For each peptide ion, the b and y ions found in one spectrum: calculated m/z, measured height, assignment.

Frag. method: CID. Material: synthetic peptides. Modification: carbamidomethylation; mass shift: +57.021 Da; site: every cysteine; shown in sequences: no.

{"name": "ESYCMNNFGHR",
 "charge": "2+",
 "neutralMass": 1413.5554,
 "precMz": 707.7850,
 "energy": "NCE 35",
 "msms": [[217.082,1,"b2"],[312.178,15,"y2"],[369.199,53,"y3"],[380.145,6,"b3"],[438.201,2,"y7++"],[516.268,41,"y4"],[518.216,42,"y8++"],[540.176,6,"b4"],[599.748,100,"y9++"],[620.729,2,"b10++"],[630.311,37,"y5"],[643.264,45,"y10++"],[671.216,14,"b5"],[744.354,82,"y6"],[785.259,3,"b6"],[875.394,72,"y7"],[899.302,9,"b7"],[1035.425,47,"y8"],[1046.371,6,"b8"],[1103.392,2,"b9"],[1198.488,7,"y9"],[1240.451,24,"b10"],[1285.520,1,"y10"]]}

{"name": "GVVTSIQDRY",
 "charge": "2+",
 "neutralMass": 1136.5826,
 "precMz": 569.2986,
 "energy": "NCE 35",
 "msms": [[182.081,15,"y1"],[256.166,26,"b3"],[338.182,12,"y2"],[357.213,32,"b4"],[391.196,2,"y6++"],[441.719,15,"y7++"],[444.245,17,"b5"],[453.209,35,"y3"],[478.762,76,"b9++"],[491.254,100,"y8++"],[540.788,8,"y9++"],[557.329,31,"b6"],[581.268,73,"y4"],[685.388,16,"b7"],[694.352,54,"y5"],[781.384,74,"y6"],[800.415,9,"b8"],[882.432,88,"y7"],[956.516,45,"b9"],[981.500,20,"y8"]]}

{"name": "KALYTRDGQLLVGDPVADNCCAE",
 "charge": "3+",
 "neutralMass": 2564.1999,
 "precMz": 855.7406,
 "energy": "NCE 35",
 "msms": [[289.171,1,"b5++"],[313.223,1,"b3"],[367.221,1,"b6++"],[379.128,1,"y3"],[424.735,4,"b7++"],[453.246,3,"b8++"],[476.287,2,"b4"],[517.275,6,"b9++"],[539.159,6,"y4"],[573.817,11,"b10++"],[577.334,2,"b5"],[630.359,41,"b11++"],[653.202,9,"y5"],[679.893,100,"b12++"],[708.404,14,"b13++"],[733.436,8,"b6"],[765.917,91,"b14++"],[768.229,18,"y6"],[814.444,20,"b15++"],[839.266,35,"y7"],[848.462,7,"b7"],[863.978,3,"b16++"],[899.497,26,"b17++"],[938.334,9,"y8"],[957.010,15,"b18++"],[1014.031,13,"b19++"],[1033.542,5,"b9"],[1035.387,20,"y9"],[1045.468,7,"y19++"],[1094.047,14,"b20++"],[1146.627,9,"b10"],[1150.414,9,"y10"],[1174.062,23,"b21++"],[1183.541,2,"y21++"],[1207.435,32,"y11"],[1209.581,42,"b22++"],[1219.060,20,"y22++"],[1259.711,1,"b11"],[1306.504,16,"y12"],[1358.779,1,"b12"],[1415.801,1,"b13"],[1419.588,5,"y13"],[1530.828,1,"b14"],[1532.672,1,"y14"],[1913.013,1,"b18"]]}

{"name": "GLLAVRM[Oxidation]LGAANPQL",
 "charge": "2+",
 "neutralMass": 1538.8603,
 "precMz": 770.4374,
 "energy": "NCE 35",
 "msms": [[260.160,2,"y2"],[284.197,1,"b3"],[355.234,1,"b4"],[357.213,52,"y3"],[454.302,3,"b5"],[471.256,31,"y4"],[499.794,1,"b10++"],[535.313,1,"b11++"],[542.293,5,"y5"],[543.790,1,"y10++"],[592.334,4,"b12++"],[593.324,1,"y11++"],[610.404,3,"b6"],[613.330,7,"y6"],[628.843,1,"y12++"],[640.861,5,"b13++"],[670.352,14,"y7"],[685.385,1,"y13++"],[704.890,23,"b14++"],[741.927,1,"y14++"],[757.439,3,"b7"],[783.436,2,"y8"],[870.523,19,"b8"],[927.544,11,"b9"],[930.471,2,"y9"],[998.582,19,"b10"],[1069.619,60,"b11"],[1086.572,5,"y10"],[1183.662,100,"b12"],[1185.641,7,"y11"],[1256.678,1,"y12"],[1280.714,1,"b13"],[1369.762,1,"y13"],[1408.773,1,"b14"]]}